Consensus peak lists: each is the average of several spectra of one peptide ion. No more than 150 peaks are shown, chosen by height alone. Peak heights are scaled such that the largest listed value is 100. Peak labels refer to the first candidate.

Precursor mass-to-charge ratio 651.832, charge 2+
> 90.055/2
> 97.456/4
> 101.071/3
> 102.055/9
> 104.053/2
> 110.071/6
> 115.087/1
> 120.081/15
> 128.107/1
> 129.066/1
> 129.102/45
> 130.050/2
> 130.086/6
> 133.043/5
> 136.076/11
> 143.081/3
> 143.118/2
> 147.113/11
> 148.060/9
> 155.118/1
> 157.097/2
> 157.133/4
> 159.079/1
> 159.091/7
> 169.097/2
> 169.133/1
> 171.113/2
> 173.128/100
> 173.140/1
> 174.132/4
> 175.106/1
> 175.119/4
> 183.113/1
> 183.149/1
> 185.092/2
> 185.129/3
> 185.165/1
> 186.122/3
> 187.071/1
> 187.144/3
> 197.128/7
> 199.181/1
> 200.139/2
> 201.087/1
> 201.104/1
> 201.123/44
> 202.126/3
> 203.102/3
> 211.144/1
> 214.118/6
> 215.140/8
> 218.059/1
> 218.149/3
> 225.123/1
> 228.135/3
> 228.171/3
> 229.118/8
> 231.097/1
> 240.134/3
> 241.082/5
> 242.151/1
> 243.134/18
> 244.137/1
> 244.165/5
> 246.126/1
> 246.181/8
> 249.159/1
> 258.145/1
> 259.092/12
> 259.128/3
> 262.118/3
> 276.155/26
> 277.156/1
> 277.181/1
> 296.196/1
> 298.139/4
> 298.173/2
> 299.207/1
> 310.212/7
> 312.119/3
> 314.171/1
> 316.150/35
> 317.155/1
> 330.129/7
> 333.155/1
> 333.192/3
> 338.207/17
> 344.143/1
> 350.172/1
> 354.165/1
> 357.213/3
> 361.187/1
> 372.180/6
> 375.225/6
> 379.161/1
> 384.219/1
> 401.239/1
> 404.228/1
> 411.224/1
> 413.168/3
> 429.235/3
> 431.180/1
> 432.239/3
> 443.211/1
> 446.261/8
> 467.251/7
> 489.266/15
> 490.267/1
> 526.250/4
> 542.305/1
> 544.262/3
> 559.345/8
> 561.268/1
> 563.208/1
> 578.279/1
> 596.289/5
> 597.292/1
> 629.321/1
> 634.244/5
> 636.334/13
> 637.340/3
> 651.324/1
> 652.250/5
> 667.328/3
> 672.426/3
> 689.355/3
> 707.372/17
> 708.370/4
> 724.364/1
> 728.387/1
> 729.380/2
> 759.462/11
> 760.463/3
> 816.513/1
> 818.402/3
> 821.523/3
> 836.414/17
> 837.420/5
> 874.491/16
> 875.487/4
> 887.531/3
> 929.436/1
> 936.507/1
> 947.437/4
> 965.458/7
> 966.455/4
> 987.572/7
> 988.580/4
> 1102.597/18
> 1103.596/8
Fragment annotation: 148.060 [y1 +E]; 276.155 [y2 +K]; 375.225 [y3 +V]; 489.266 [y5 +GG]; 636.334 [y6 +F]; 707.372 [y7 +A]; 836.414 [y8 +E]; 965.458 [y9 +E]; 225.123 [b2 +Q[Gln->pyro-Glu]L]; 338.207 [b3 +L]; 467.251 [b4 +E]; 596.289 [b5 +E]; 667.328 [b6 +A]; 130.050 [y1-18]; 258.145 [y2-18]; 259.128 [y2-17]; 357.213 [y3-18]; 689.355 [y7-18]; 818.402 [y8-18]; 947.437 [y9-18]; 578.279 [b5-18]; 197.128 [a2]; 310.212 [a3]; 214.118 [GGV internal]; 262.118 [FGG internal]; 312.119 [EEA-18 internal]; 330.129 [EEA internal]; 333.155 [AFGG internal]; 354.165 [LEE-18 internal]; 361.187 [FGGV internal]; 372.180 [LEE internal]; 443.211 [LEEA internal]; 102.055 [immonium E]; 120.081 [immonium F]; 277.156 [y2+i]; 490.267 [y5+i]; 597.292 [b5+i]; 637.340 [y6+i]; 708.370 [y7+i]; 837.420 [y8+i]; 966.455 [y9+i]
Ranked matches:
1) Q[Gln->pyro-Glu]LLEEAFGGVKE	99%
Mods: cyclisation to pyroglutamate on Q1 | Elemental formula: C59H91N13O20 | Theoretical neutral mass: 1301.6503 Da | Cleavages seen: 9 of 11 | Protein: Type I restriction enzyme EcoKI methylase subunit (hsdM, P08957) | Position in protein: 518-529 | Residues the ladder does not order: Q1-L2

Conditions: Sampled organism(s): Escherichia coli. Method used for fragmentation: HCD.